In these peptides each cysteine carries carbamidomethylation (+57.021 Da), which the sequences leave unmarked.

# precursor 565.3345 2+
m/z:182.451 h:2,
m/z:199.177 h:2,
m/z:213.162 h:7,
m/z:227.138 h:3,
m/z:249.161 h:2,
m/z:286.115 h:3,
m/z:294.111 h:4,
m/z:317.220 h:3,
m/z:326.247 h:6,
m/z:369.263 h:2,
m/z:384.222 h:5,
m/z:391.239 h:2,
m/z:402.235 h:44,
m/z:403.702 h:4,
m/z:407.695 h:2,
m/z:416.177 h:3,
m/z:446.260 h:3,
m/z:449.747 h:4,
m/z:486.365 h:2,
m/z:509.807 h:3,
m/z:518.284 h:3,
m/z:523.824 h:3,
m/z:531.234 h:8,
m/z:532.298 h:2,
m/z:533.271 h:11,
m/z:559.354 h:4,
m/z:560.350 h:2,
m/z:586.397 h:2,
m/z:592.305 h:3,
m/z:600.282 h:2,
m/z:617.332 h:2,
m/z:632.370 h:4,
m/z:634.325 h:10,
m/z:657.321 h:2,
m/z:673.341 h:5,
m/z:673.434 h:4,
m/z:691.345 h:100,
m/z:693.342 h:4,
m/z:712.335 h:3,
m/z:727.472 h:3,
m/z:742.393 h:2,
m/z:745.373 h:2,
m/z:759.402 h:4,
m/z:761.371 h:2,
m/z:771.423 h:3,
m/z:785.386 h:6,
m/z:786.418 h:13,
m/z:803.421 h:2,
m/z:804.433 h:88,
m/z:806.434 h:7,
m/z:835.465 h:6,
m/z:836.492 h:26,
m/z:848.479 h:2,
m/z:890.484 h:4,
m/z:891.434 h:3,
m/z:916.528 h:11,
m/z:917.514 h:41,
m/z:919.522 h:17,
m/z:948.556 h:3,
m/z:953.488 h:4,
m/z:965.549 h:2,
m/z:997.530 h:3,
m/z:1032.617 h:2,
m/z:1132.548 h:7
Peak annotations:
ion	m/z
y7	691.345
y8	804.433
y4	402.235
y9	917.514
y8-H2O	786.418
y5	533.271
y6	634.325
b2	213.162
b3	326.247
y4-H2O	384.222
y7-H2O	673.341
b10-H2O	965.549
Peptide call: VLILGTMPGTK
Match confidence: high
Modified residues: none | Formula: C51H92N12O14S | Bond coverage: 6 of 10 | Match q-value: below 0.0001 | Protein: G/U mismatch-specific uracil-DNA glycosylase (SAMN05444388_10777, A0A1M5QLF9) | Residues: 16-26 | Neutral mass: 1128.654 Da

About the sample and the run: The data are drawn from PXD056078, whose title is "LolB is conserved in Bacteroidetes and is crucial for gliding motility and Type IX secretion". The biological material was derived from Flavobacterium johnsoniae. enzyme=trypsin. The mass spectrometer was timsTOF Pro.